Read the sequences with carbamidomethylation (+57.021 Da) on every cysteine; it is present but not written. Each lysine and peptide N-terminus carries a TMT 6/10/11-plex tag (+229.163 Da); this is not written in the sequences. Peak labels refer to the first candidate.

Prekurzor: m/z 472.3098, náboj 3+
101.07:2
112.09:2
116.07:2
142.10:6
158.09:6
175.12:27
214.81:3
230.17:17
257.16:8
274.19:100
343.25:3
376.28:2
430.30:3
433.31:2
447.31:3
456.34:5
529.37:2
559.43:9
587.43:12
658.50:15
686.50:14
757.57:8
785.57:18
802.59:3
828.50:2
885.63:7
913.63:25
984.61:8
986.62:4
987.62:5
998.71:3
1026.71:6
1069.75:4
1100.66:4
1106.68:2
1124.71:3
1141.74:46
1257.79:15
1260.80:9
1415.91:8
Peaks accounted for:
y1 175.12
y2 274.19
y7 828.50
b1 587.43
b2 686.50
b3 785.57
b4 913.63
b5 1026.71
b6 1141.74
y1-NH3 158.09
y2-NH3 257.16
b6-NH3 1124.71
a1 559.43
a2 658.50
a3 757.57
a4 885.63
a5 998.71
imm(Q) 101.07
imm(R-NH3) 112.09
tag ion 230.17
Rank 1: KVVQLDVR - secure, 99%
Molecular formula: C58[13C]8H117N15[15N]2O16; Calculated mass: 1413.9073 Da; Share of listed intensity explained: 78%; Cleavages seen: 7 of 7; Protein: Apoptosis-inducing factor 1, mitochondrial (AIFM1, O95831); Species: Homo sapiens

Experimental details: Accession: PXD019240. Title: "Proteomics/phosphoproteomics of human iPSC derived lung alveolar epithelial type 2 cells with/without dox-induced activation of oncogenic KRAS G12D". Source organism: Homo sapiens. Experimental condition: strain: iPSC line with NKX2-1 GFP and SFTPC tdTomato reporters; material: iPSC-derived alveolar epithelial type 2 cells; genotype: doxycycline-inducible KRAS G12D in AAVS1; extract: whole proteome; tmt mix: doxycycline vs vehicle. Proteolytic enzyme: trypsin. These spectra were measured on Q Exactive HF-X. The peak lists were processed by MaxQuant, which moves fragments of known charge to their 1+ m/z.